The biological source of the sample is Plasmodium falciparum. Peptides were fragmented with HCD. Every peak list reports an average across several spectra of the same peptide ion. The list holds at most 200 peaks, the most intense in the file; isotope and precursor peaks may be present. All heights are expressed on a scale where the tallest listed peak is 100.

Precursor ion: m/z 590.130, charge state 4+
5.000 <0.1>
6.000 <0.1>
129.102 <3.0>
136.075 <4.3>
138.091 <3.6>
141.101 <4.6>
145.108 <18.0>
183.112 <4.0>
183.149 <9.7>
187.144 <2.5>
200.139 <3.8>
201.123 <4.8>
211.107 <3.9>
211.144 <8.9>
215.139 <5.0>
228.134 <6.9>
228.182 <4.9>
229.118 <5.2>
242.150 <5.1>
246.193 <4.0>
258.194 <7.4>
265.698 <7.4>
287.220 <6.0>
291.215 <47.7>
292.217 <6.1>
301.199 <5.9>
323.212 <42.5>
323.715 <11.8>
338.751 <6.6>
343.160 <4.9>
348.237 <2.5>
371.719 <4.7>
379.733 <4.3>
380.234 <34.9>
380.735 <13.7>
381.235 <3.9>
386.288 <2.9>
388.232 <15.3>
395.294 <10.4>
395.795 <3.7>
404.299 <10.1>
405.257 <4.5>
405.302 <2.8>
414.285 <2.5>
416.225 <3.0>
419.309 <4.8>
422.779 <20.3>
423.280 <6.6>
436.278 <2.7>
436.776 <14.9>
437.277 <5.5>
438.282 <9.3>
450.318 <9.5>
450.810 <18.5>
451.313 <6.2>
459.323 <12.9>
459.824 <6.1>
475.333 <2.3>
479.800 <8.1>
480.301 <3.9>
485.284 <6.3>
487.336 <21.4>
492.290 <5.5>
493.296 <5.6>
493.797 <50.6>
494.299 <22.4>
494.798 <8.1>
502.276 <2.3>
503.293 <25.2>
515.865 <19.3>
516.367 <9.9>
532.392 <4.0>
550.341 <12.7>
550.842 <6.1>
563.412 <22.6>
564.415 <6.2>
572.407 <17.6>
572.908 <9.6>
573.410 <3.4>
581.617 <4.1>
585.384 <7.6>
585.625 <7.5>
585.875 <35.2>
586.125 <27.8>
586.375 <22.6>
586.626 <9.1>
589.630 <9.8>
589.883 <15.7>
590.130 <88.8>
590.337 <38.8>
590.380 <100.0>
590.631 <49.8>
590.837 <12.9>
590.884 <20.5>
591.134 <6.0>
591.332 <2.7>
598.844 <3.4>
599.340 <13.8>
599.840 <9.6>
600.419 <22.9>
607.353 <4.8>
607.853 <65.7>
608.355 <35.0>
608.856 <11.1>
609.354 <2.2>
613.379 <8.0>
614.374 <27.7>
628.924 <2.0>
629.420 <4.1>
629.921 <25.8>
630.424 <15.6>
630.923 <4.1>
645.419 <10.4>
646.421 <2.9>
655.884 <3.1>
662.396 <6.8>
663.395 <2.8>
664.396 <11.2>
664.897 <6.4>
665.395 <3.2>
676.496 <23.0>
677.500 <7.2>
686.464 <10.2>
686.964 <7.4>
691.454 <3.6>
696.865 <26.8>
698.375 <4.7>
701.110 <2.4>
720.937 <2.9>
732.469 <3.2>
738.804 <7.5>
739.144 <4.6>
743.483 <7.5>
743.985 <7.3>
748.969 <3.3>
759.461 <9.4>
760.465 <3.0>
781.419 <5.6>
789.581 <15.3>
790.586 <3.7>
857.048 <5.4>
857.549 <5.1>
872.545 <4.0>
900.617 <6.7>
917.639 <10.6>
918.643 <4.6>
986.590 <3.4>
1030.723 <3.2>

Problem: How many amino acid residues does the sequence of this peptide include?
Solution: It has 15 residues.

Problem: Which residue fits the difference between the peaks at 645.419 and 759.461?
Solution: A difference of 114.042 is observed; it matches asparagine (N), residue mass 114.043.

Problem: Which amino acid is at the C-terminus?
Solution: K = lysine.

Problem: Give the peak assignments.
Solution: y1 +K(itraq4) 291.215, y2 +K(itraq4) 563.412, y3 +I 676.496, y3^2 338.751, y4 +I 789.581, y4^2 395.294, y5 +Q 917.639, y5^2 459.323, y6 +I 1030.723, y6^2 515.865, y7^2 +L 572.407, y8^2 +D 629.921, y9^2 +L 686.464, y10^2 +N 743.483, y12^2 +NL 857.048, b1 +(itraq4)-I 258.194, b2^2 +K(itraq4) 265.698, b3 +D 645.419, b3^2 323.212, b4 +N 759.461, b4^2 380.234, b5 +L 872.545, b5^2 436.776, b6 +N 986.590, b6^2 493.797, b7^2 +L 550.341, b8^2 +D 607.853, b9^2 +L 664.396, b10^2 +I 720.937, y5-NH3 900.617, y5-NH3^2 450.810, b4-NH3^2 371.719, b6-NH3^2 485.284, b8-H2O^2 598.844, b8-NH3^2 599.340, b9-NH3^2 655.884, precursor-H2O^4 585.625, precursor-NH3^4 585.875, precursor^4 590.130, int NL-CO 200.139, int LD-CO 201.123, int NL 228.134, int LD 229.118, int IQ 242.150, int DNL 343.160, int IK(itraq4) 386.288, int K(itraq4)D 388.232, int K(itraq4)DN 502.276, cleaved tag 145.108, y1 13C 292.217, b3^2 13C 323.715, b4^2 13C 380.735, b4^2 13C2 381.235, y4^2 13C 395.795, b5^2 13C 437.277, y5-NH3^2 13C 451.313, y5^2 13C 459.824, b6^2 13C 494.299, b6^2 13C2 494.798, y6^2 13C 516.367, b7^2 13C 550.842, y2 13C 564.415, y7^2 13C 572.908, y7^2 13C2 573.410, precursor-NH3^4 13C 586.125, precursor-NH3^4 13C2 586.375, precursor-NH3^4 13C3 586.626, precursor^4 13C 590.380, precursor^4 13C2 590.631, precursor^4 13C3 590.884, b8-NH3^2 13C 599.840, b8^2 13C 608.355, b8^2 13C2 608.856, b8^2 13C3 609.354, y8^2 13C 630.424, y8^2 13C2 630.923, b3 13C 646.421, b9^2 13C 664.897, b9^2 13C2 665.395, y3 13C 677.500, y9^2 13C 686.964, y10^2 13C 743.985, b4 13C 760.465, y4 13C 790.586, y12^2 13C 857.549, y5 13C 918.643

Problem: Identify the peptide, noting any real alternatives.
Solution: (itraq4)-IK(itraq4)DNLNLDLIQIIK(itraq4)K(itraq4)
Reliability: confident, 99%

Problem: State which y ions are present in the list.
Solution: y1, y2, y3, y4, y5, y6, y7, y8, y9, y10 and y12.